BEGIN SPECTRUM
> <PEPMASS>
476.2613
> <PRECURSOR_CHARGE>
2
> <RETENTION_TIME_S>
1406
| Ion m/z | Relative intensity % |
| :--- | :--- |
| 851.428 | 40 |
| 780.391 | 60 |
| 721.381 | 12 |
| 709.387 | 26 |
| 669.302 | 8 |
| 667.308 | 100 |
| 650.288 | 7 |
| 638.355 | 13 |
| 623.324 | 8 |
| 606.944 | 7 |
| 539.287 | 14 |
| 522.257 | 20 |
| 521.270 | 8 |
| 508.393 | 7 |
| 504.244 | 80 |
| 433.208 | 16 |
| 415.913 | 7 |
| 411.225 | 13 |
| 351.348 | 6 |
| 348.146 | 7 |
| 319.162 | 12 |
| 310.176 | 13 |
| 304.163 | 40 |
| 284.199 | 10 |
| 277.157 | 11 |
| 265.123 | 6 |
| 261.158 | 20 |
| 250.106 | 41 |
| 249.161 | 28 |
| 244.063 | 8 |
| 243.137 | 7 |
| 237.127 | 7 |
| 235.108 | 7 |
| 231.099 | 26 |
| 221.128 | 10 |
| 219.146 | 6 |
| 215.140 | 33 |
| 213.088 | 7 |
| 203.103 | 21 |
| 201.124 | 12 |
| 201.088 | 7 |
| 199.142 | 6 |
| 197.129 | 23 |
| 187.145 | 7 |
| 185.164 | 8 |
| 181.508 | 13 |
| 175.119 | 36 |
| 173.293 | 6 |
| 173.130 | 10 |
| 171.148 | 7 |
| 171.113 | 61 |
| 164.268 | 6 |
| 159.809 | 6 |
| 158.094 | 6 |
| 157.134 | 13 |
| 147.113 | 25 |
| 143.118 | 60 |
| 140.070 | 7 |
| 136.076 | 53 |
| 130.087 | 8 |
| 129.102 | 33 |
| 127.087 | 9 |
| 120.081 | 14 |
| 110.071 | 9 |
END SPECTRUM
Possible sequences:
* ELAVQTYK | 99%
Mods: none
Monoisotopic mass: 950.5073 Da
Mass error: +0.8 ppm
Matched intensity: 22%
Bond coverage: 6 of 7
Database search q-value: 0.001
From protein: ATP-dependent RNA helicase DDX54 (CG6994, Q8SY39)
Location: 120-127
Species: Drosophila melanogaster
Neutral mass: 950.508 Da
Fragment ions: 129.102: y(1)-18 | 130.087: y(1)-17 | 136.076: imm. Y | 147.113: y(1) | 215.140: a(2) | 243.137: b(2) | 310.176: y(2) | 411.225: y(3) | 521.270: y(4)-18 | 522.257: y(4)-17 | 539.287: y(4) | 638.355: y(5) | 709.387: y(6)

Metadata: organism=Drosophila melanogaster. Experimental condition: strain: Schneider 2 (S2) cells; material: cultured cells; medium: Sf-900II serum-free medium. Protease: trypsin.